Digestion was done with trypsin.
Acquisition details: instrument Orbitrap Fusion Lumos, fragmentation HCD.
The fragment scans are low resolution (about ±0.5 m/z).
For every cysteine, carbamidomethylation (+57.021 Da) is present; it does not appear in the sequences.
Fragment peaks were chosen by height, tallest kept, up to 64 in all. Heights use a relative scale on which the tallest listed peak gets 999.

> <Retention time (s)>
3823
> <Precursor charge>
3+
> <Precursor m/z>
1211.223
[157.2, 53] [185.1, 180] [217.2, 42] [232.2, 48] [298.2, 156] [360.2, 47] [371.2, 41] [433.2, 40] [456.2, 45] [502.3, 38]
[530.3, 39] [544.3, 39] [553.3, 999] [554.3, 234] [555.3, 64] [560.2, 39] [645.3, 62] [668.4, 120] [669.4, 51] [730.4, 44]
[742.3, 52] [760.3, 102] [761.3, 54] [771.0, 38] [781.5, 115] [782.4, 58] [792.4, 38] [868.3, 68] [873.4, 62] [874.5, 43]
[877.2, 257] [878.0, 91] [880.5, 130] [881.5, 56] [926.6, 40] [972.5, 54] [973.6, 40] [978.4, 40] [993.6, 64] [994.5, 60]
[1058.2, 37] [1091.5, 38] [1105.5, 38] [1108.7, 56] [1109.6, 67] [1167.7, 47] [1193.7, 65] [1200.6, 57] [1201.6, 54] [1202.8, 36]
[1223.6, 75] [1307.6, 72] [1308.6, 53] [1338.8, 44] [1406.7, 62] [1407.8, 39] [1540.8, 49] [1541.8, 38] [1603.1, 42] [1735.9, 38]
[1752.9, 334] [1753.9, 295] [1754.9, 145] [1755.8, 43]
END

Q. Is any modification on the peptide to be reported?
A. No modification to report.

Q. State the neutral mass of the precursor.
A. Result 3630.647 Da; calc: (m/z − 1.00728) × 3.

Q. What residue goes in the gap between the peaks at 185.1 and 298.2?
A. The gap comes to 113.1. The residue that fits is leucine or isoleucine (L/I), residue mass 113.1.

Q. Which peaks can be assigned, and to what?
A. y2+ +GR (232.2), y4+ +SH (456.2), y5+ +P (553.3), y6+ +D (668.4), y7+ +L (781.5), y8+ +V (880.5), y9+ +I (993.6), y10+ +D (1108.7), y11+ +D (1223.6), y12+ +D (1338.8), y14+ +TT (1540.8), y14++ (771.0), y16+ +PD (1752.9), y16++ (877.2), y17++ +V (926.6), b2+ +LA (185.1), b3+ +L (298.2), b5+ +MD (544.3), b7+ +AD (730.4), b9+ +SG (874.5), b11+ +CA (1105.5), b13+ +SD (1307.6), b14+ +V (1406.7), b15++ +L (760.3), y16-NH3+ (1735.9), y5+ isotope (554.3), y6+ isotope (669.4), y7+ isotope (782.4), y8+ isotope (881.5), b13+ isotope (1308.6), b14+ isotope (1407.8), y14+ isotope (1541.8), y16+ isotope (1753.9)

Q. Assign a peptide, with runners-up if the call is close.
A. LALMDADSGCASDVLCTVPDTTDDDIVLDPSHGR [firm, 99%]

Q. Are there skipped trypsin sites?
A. No site was missed.

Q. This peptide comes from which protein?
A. EngB-type G domain-containing protein (Tb07.22O10.800, Q57XL1), residues 39 to 72.

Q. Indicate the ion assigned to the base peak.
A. The annotation at m/z 553.3 is y5+, which stands for the last 5 residues (PSHGR), charge 1+.

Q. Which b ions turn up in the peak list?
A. b2, b3, b5, b7, b9, b11, b13, b14 and b15.